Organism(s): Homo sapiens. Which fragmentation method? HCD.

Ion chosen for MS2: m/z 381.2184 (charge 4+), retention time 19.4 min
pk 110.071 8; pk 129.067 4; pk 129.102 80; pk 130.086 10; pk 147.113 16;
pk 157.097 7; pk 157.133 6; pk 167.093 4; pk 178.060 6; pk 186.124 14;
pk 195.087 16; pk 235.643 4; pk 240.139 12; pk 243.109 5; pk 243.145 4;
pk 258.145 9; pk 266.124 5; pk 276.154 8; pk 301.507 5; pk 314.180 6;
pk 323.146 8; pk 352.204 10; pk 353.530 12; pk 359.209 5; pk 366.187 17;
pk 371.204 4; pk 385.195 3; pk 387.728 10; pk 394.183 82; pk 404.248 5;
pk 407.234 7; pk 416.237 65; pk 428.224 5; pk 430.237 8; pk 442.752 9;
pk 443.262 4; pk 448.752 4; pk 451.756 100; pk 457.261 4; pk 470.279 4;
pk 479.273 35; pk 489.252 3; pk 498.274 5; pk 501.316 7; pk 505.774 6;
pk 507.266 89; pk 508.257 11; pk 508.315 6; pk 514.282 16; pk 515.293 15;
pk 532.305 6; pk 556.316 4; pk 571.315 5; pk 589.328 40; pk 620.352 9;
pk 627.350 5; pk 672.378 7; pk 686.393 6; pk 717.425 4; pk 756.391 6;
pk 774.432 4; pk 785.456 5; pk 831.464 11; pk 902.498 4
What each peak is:
  110.071 imm(H)
  129.067 int(AG)
  129.102 y1-H2O
  130.086 y1-NH3
  147.113 y1
  167.093 a2
  186.124 int(GK)
  195.087 b2
  243.145 int(GGK)
  258.145 y2-H2O
  266.124 b3
  276.154 y2
  301.507 y10³⁺
  314.180 int(AGGK)
  323.146 b4
  359.209 y7²⁺
  366.187 a5
  387.728 y8²⁺
  394.183 b5
  404.248 y3
  407.234 y9-H2O²⁺
  416.237 y9²⁺
  442.752 y10-H2O²⁺
  443.262 y15³⁺
  451.756 y10²⁺
  479.273 a6
  489.252 b6-H2O
  507.266 b6
  532.305 y5
  556.316 y12-NH3²⁺
  571.315 y6-H2O
  589.328 y6
  620.352 b7
  717.425 y7
  774.432 y8
  831.464 y9
  902.498 y10
Match: GHAGAIIAGGKGGAKEK
Reliability: high, 99%
Competing matches: none in contention
Chemical formula: C65H112N22O20
Calculated mass: 1520.8423 Da
Explained intensity: 79%
Bond coverage: 14 of 16
Protein: Succinate--CoA ligase [ADP/GDP-forming] subunit alpha, mitochondrial (SUCLG1, P53597)
Observed mass: 1520.844 Da
Order not shown by the fragments: G1-H2, G13-A14